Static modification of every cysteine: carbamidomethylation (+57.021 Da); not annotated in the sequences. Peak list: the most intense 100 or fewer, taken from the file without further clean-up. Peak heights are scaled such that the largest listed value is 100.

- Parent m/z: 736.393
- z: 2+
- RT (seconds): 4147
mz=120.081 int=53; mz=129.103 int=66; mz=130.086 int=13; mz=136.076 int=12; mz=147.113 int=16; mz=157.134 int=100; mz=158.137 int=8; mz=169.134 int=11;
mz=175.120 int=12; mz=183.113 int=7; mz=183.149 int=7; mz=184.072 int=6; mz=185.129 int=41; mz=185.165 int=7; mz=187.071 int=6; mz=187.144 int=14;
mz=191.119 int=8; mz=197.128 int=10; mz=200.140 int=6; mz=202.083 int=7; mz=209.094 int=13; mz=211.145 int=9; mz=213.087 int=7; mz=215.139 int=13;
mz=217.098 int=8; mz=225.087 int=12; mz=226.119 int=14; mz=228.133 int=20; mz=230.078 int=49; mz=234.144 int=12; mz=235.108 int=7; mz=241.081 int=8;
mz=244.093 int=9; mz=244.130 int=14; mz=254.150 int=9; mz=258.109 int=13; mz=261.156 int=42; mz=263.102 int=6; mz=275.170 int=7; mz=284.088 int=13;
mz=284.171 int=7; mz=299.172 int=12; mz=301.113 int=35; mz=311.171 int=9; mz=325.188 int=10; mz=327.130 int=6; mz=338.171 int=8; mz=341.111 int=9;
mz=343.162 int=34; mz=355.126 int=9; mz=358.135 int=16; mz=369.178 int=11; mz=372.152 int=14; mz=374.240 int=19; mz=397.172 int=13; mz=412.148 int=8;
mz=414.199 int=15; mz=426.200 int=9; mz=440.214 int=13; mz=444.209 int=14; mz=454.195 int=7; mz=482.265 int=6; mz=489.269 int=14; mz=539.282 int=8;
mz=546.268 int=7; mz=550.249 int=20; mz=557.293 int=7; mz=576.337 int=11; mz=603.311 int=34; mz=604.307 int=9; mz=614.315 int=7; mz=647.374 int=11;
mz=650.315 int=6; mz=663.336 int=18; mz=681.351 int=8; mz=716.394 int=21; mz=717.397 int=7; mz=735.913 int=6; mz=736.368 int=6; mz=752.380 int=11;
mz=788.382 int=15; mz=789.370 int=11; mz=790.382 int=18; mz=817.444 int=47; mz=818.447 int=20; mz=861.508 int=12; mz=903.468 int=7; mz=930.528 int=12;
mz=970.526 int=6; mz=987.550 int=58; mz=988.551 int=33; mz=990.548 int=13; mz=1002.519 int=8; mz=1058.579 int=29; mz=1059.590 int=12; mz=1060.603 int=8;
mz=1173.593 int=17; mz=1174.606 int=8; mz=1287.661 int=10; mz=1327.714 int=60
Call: ALNDAGLTINDINK [99%]
Calculated mass: 1470.7678 Da; Share of listed intensity explained: 49%; Cleavages seen: 12 of 13; Measured neutral mass: 1470.771 Da
Peak assignments:
m/z 129.103: y1-H2O
m/z 130.086: y1-NH3
m/z 147.113: y1
m/z 157.134: a2
m/z 158.137: a2 isotope
m/z 185.129: b2
m/z 244.093: internal DAG
m/z 244.130: y2-NH3
m/z 261.156: y2
m/z 299.172: b3
m/z 301.113: internal NDA
m/z 343.162: internal LND
m/z 358.135: internal NDAG
m/z 374.240: y3
m/z 397.172: b4-NH3
m/z 414.199: b4
m/z 444.209: internal TIND
m/z 489.269: y4
m/z 603.311: y5
m/z 716.394: y6
m/z 717.397: y6 isotope
m/z 817.444: y7
m/z 818.447: y7 isotope
m/z 930.528: y8
m/z 970.526: y9-NH3
m/z 987.550: y9
m/z 988.551: y9 isotope
m/z 1058.579: y10
m/z 1059.590: y10 isotope
m/z 1060.603: y10 2nd isotope
m/z 1287.661: y12

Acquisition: Sample details: organism: Clostridium kluyveri-dominated enrichment culture; material: cell pellet; medium: mineral medium. The sample was digested using trypsin. Instrument and fragmentation method: Q Exactive, HCD.